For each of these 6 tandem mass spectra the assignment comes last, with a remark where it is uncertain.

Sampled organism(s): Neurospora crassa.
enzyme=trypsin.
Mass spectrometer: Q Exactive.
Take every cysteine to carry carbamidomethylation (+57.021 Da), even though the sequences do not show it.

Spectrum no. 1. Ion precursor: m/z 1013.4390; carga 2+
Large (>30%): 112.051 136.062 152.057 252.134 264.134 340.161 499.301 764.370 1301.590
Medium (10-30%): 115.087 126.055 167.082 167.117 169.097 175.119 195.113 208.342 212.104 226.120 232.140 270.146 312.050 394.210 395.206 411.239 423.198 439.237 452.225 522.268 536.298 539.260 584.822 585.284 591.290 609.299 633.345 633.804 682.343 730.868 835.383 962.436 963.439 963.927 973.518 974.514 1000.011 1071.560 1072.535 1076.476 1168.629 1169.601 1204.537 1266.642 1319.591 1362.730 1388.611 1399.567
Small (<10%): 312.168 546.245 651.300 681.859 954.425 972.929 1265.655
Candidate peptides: {"VGGGPATSPGANES(ph)PQSGYGR": 0.99}
Calculated mass: 2024.8589 Da
Error: +2.2 ppm
Cleavages seen: 8 of 20
From protein: F-box domain-containing protein (NCU06688, Q1K747)
Protein positions: 611-631
Fragment matches: 175.119 (y1 +R), 232.140 (y2 +G), 395.206 (y3 +Y), 452.225 (y4 +G), 539.260 (y5 +S), 764.370 (y7 +PQ), 1399.567 (y13), 439.237 (b6), 962.436 (y9-H3PO4), 1076.476 (y10-H3PO4), 1204.537 (y12-H3PO4), 1301.590 (y13-H3PO4), 651.300 (y13-H3PO4++), 1388.611 (y14-H3PO4), 522.268 (b7-H2O), 609.299 (b8-H2O), 411.239 (a6), 212.104 (GGP internal), 226.120 (GPA internal), 252.134 (PAT-H2O internal), 270.146 (PAT internal), 340.161 (PGAN internal)

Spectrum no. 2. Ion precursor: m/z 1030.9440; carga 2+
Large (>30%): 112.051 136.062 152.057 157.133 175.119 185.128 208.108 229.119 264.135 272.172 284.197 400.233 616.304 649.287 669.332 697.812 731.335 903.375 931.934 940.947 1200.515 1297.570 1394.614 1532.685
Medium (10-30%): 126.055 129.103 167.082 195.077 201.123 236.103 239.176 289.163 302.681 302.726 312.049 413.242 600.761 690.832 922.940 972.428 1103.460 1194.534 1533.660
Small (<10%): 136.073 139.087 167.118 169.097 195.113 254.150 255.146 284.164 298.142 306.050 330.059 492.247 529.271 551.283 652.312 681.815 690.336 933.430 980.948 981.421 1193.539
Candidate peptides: {"ALVESS(ph)PPPAEGDDSEGAPR": 0.65, "ALVES(ph)SPPPAEGDDSEGAPR": 0.30}
From protein: Uncharacterized protein (NCU06065, Q7S4Y5)
Protein positions: 1279-1298
Fragment matches (best match): 175.119 (y1 +R), 272.172 (y2 +P), 400.233 (y4 +GA), 529.271 (y5 +E), 616.304 (y6 +S), 731.335 (y7 +D), 903.375 (y9 +GD), 1103.460 (y11 +AE), 1200.515 (y12 +P), 600.761 (y12++), 1297.570 (y13 +P), 649.287 (y13++), 1394.614 (y14 +P), 697.812 (y14++), 185.128 (b2 +AL), 284.197 (b3 +V), 413.242 (b4 +E), 255.146 (y2-NH3), 167.118 (b2-H2O), 157.133 (a2), 169.097 (PA internal), 195.113 (PP internal), 201.123 (VE-CO internal), 229.119 (VE internal), 298.142 (PAE internal), 492.247 (PPPAE internal)

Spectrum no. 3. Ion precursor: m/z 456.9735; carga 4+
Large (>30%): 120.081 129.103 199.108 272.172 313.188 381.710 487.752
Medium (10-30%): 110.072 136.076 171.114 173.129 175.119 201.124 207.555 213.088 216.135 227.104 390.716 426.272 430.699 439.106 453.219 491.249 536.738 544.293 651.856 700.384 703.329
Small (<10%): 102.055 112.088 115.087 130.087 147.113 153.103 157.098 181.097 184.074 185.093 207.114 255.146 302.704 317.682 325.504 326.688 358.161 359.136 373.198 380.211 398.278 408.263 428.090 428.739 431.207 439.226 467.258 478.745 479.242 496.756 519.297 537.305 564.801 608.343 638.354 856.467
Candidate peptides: {"TPEPSKLPDHRQS(ph)PR": 0.99}
Calculated mass: 1823.8680 Da
Error: -1.7 ppm
Cleavages seen: 5 of 14
From protein: non-specific serine/threonine protein kinase (stk-57, V5IM78)
Protein positions: 41-55
Fragment matches: 175.119 (y1 +R), 272.172 (y2 +P), 430.699 (y6++), 536.738 (y8++ +PD), 358.161 (y8+++), 199.108 (b2 +TP), 255.146 (y2-NH3), 381.710 (y6-H3PO4++), 439.226 (y7-H3PO4++), 487.752 (y8-H3PO4++), 544.293 (y9-H3PO4++), 608.343 (y10-H3PO4++), 651.856 (y11-H3PO4++), 700.384 (y12-H3PO4++), 181.097 (b2-H2O), 171.114 (a2), 157.098 (PS-CO internal), 185.093 (PS internal), 213.088 (PD internal), 216.135 (SK internal), 227.104 (PE internal), 313.188 (PSK internal), 426.272 (PSKL internal), 638.354 (PSKLPD internal), 102.055 (imm. E), 110.072 (imm. H), 112.088 (imm. R-NH3)

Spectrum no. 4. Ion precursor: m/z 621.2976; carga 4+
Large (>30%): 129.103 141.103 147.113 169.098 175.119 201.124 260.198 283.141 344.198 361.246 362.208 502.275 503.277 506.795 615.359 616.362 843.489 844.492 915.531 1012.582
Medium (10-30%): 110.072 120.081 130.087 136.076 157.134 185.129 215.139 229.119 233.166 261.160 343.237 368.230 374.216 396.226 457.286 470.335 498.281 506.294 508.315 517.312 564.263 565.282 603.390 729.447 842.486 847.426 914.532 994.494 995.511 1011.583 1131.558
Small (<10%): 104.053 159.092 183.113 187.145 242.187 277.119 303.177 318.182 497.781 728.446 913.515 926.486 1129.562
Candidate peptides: {"IADLGNACWVNHHFTNDIQTR": 0.90}
Calculated mass: 2481.1608 Da
Error: +0.2 ppm
Cleavages seen: 6 of 20
From protein: non-specific serine/threonine protein kinase (NCU09202, V5IR68)
Protein positions: 387-407
Fragment matches: 175.119 (y1 +R), 517.312 (y4 +IQT), 847.426 (y7 +TND), 994.494 (y8 +F), 1131.558 (y9 +H), 185.129 (b2 +IA), 157.134 (a2), 110.072 (imm. H), 120.081 (imm. F), 159.092 (imm. W)

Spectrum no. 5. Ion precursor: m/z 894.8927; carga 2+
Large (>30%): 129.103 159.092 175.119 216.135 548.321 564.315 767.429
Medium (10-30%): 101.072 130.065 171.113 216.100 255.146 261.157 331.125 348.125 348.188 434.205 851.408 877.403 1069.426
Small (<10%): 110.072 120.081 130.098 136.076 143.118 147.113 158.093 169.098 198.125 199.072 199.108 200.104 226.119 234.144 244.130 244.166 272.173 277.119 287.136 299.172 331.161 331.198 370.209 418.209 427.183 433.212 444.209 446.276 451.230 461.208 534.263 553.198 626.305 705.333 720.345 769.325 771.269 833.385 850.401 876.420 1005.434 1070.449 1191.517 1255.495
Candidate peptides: {"VAQAM(ox)HDQGDWWSKN": 0.99}
Calculated mass: 1787.7686 Da
Error: +1.3 ppm
Cleavages seen: 8 of 14
From protein: NADP-specific glutamate dehydrogenase (gdh, P00369)
Protein positions: 440-454
Fragment matches: 261.157 (y2 +KN), 348.188 (y3 +S), 534.263 (y4 +W), 720.345 (y5 +W), 171.113 (b2 +VA), 299.172 (b3 +Q), 370.209 (b4 +A), 769.325 (b7 +M(ox)HD), 1069.426 (b10 +QGD), 1255.495 (b11 +W), 244.130 (y2-NH3), 331.161 (y3-NH3), 705.333 (b7-CH4SO), 833.385 (b8-CH4SO), 1005.434 (b10-CH4SO), 1191.517 (b11-CH4SO), 143.118 (a2), 101.072 (imm. Q), 110.072 (imm. H), 159.092 (imm. W)

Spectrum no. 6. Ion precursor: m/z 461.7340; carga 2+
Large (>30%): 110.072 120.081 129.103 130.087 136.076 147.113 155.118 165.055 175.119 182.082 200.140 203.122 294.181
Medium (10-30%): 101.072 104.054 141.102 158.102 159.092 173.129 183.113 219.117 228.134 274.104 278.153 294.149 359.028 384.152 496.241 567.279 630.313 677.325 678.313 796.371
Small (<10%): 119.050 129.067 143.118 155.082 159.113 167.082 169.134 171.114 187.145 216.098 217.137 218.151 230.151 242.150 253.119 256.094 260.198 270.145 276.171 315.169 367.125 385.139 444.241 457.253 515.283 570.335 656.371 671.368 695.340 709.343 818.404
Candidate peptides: {"NLQASDFK": 0.99}
Calculated mass: 921.4556 Da
Error: -2.3 ppm
Cleavages seen: 5 of 7
From protein: 2Fe-2S iron-sulfur cluster binding domain-containing protein (NCU07794, Q7S0K4)
Protein positions: 183-190
Fragment matches: 147.113 (y1 +K), 294.181 (y2 +F), 496.241 (y4 +SD), 567.279 (y5 +A), 695.340 (y6 +Q), 228.134 (b2 +NL), 129.103 (y1-H2O), 130.087 (y1-NH3), 276.171 (y2-H2O), 677.325 (y6-H2O), 678.313 (y6-NH3), 200.140 (a2), 256.094 (ASD-H2O internal), 274.104 (ASD internal), 101.072 (imm. Q), 120.081 (imm. F)